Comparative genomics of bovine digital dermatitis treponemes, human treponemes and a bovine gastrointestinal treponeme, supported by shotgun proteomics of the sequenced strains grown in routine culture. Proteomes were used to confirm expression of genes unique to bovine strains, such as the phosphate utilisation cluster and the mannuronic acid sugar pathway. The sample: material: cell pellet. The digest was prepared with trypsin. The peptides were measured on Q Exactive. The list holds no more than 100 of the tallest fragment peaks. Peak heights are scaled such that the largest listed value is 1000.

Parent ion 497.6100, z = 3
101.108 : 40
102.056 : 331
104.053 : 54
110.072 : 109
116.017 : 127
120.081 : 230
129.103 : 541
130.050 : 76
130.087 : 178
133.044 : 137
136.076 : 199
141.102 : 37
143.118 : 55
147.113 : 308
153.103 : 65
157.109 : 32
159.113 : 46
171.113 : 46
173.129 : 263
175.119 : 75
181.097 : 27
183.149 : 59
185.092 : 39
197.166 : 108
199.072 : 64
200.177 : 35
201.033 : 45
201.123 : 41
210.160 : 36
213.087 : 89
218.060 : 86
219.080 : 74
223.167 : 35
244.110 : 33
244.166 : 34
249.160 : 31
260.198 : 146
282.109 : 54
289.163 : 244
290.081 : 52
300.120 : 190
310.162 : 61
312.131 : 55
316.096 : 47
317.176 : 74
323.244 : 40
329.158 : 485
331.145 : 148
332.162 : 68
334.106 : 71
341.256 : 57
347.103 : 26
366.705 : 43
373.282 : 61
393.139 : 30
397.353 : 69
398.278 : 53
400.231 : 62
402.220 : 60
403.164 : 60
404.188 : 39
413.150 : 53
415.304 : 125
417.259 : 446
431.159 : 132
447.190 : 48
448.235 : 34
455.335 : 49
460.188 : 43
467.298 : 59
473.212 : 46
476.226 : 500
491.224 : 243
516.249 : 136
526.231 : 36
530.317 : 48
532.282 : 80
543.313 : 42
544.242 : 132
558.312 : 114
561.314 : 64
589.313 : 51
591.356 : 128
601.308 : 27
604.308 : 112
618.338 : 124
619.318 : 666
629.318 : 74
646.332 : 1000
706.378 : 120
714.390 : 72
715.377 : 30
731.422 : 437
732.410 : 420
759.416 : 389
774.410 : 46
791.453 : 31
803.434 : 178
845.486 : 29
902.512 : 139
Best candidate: RGDFIGLISDNRK
Probability: 0.99
Also possible: none in contention
Modifications: none
Precursor mass error: +5.4 ppm
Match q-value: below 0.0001
Measured neutral mass: 1489.808 Da
Order not fixed by the main ion series: R1-D3, N11-R12
Explained peaks:
y1: 147.113
y3: 417.259
y4: 532.282
y5: 619.318
y5++: 310.162
y6++: 366.705
y7: 845.486
y8: 902.512
b3: 329.158
b4: 476.226
b5: 589.313
b6: 646.332
b7: 759.416
y1-H2O: 129.103
y1-NH3: 130.087
y3-NH3: 400.231
y5-H2O: 601.308
y6-H2O: 714.390
y6-NH3: 715.377
b3-NH3: 312.131
a5: 561.314
a6: 618.338
a7: 731.422
internal IG-CO: 143.118
internal IG: 171.113
internal IS-CO: 173.129
internal IS: 201.123
internal SDNR: 473.212
imm. K: 101.108
imm. F: 120.081
Probably mixed in: KVLGC[Carbamidomethyl]EPDSMLIK [z=3] - y2 260.198, b3 341.256, y3 373.282, b4 398.278, b5 558.312, y5 591.356, y6 706.378, y7 803.434